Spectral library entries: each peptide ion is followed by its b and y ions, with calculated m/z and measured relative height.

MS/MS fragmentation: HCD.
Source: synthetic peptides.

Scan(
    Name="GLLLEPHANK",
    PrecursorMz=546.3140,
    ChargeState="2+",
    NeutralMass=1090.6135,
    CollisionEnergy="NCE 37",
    mz=np.array([147.113, 171.113, 261.156, 283.656, 284.197, 332.193, 397.281, 404.719, 469.252, 566.305, 695.347, 808.431, 921.515]),
    rel_int=np.array([6, 37, 10, 3, 34, 24, 2, 1, 26, 100, 18, 26, 13]),
    ann=["y1", "b2", "y2", "y5++", "b3", "y3", "b4", "y7++", "y4", "y5", "y6", "y7", "y8"]
)

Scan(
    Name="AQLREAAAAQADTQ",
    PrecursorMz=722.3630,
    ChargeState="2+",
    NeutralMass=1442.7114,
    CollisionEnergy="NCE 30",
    mz=np.array([147.076, 200.103, 248.124, 313.187, 363.151, 370.706, 406.225, 434.188, 441.743, 469.288, 505.773, 541.291, 562.247, 598.331, 598.805, 633.284, 649.328, 669.368, 704.321, 740.405, 775.358, 811.442, 882.479, 1010.538, 1081.575, 1131.539, 1196.602, 1244.623, 1297.650]),
    rel_int=np.array([100, 32, 95, 1, 13, 5, 26, 13, 24, 8, 20, 10, 11, 7, 3, 7, 12, 17, 5, 44, 2, 79, 80, 72, 46, 2, 73, 4, 21]),
    ann=["y1", "b2", "y2", "b3", "y3", "b7++", "b8++", "y4", "b9++", "b4", "b10++", "b11++", "y5", "b5", "b12++", "y6", "b13++", "b6", "y7", "b7", "y8", "b8", "b9", "b10", "b11", "y11", "b12", "y12", "b13"]
)

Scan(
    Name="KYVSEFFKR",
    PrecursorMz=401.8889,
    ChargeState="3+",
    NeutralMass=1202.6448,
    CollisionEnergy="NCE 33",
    mz=np.array([175.119, 225.645, 292.166, 299.179, 303.214, 363.700, 391.234, 407.216, 450.282, 456.751, 478.266, 538.282, 597.351, 607.309, 726.393, 754.377, 813.425, 912.494]),
    rel_int=np.array([31, 5, 2, 10, 23, 1, 3, 17, 47, 9, 4, 5, 39, 6, 18, 1, 100, 13]),
    ann=["y1", "y3++", "b2", "y4++", "y2", "y5++", "b3", "y6++", "y3", "y7++", "b4", "y8++", "y4", "b5", "y5", "b6", "y6", "y7"]
)

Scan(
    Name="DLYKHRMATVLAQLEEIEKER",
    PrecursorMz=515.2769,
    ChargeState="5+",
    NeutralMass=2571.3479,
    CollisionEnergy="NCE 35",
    mz=np.array([175.119, 229.118, 281.153, 304.162, 337.695, 349.189, 372.859, 391.875, 392.182, 402.217, 407.222, 432.257, 466.738, 472.742, 486.272, 508.261, 520.277, 523.280, 558.785, 561.299, 587.309, 608.319, 622.828, 664.861, 674.383, 679.370, 700.379, 764.409, 803.426, 932.468, 1045.552]),
    rel_int=np.array([20, 12, 1, 9, 6, 3, 3, 1, 3, 13, 1, 18, 27, 2, 2, 8, 1, 61, 47, 30, 22, 100, 28, 40, 18, 3, 15, 3, 17, 14, 7]),
    ann=["y1", "b2", "y4++", "y2", "y5++", "y8+++", "b9+++", "y9+++", "b3", "y6++", "b6++", "y3", "y7++", "b7++", "y12+++", "b8++", "b4", "y8++", "b9++", "y4", "y9++", "b10++", "y10++", "b11++", "y5", "y11++", "b12++", "b13++", "y6", "y7", "y8"]
)

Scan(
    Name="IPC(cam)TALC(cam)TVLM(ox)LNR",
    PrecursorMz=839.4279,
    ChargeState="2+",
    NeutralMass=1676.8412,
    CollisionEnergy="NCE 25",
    mz=np.array([175.119, 211.144, 289.162, 371.175, 402.246, 472.222, 543.260, 549.281, 656.344, 662.365, 734.359, 761.434, 782.886, 816.374, 862.482, 1016.490, 1022.512, 1129.574, 1135.596, 1206.633, 1276.610, 1307.681, 1467.712]),
    rel_int=np.array([5, 5, 5, 9, 5, 8, 12, 9, 6, 12, 9, 5, 100, 2, 15, 5, 28, 4, 18, 12, 2, 12, 11]),
    ann=["y1", "b2", "y2", "b3", "y3", "b4", "b5", "y4", "b6", "y5", "y12++", "y6", "y13++", "b7", "y7", "b9", "y8", "b10", "y9", "y10", "b11", "y11", "y12"]
)

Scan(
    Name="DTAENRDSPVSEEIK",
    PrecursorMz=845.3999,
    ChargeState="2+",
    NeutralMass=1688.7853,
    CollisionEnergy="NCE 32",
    mz=np.array([147.113, 217.082, 260.197, 389.239, 493.712, 518.282, 543.247, 586.763, 605.314, 637.323, 737.363, 787.886, 802.333, 888.467, 889.365, 1003.494, 1085.486, 1172.518, 1301.560, 1430.603, 1543.687]),
    rel_int=np.array([60, 25, 63, 9, 18, 15, 14, 19, 33, 23, 13, 56, 25, 17, 35, 9, 45, 18, 30, 100, 32]),
    ann=["y1", "b2", "y2", "y3", "b9++", "y4", "b10++", "b11++", "y5", "y11++", "y13++", "y14++", "b7", "y8", "b8", "y9", "b10", "b11", "b12", "b13", "b14"]
)

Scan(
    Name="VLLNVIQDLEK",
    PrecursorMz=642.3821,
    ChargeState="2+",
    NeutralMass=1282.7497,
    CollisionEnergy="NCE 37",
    mz=np.array([147.113, 213.160, 276.155, 326.244, 389.239, 440.287, 504.266, 539.355, 632.325, 745.409, 844.477, 958.520, 1071.604, 1184.688]),
    rel_int=np.array([10, 100, 11, 8, 20, 17, 33, 5, 39, 68, 28, 45, 33, 4]),
    ann=["y1", "b2", "y2", "b3", "y3", "b4", "y4", "b5", "y5", "y6", "y7", "y8", "y9", "y10"]
)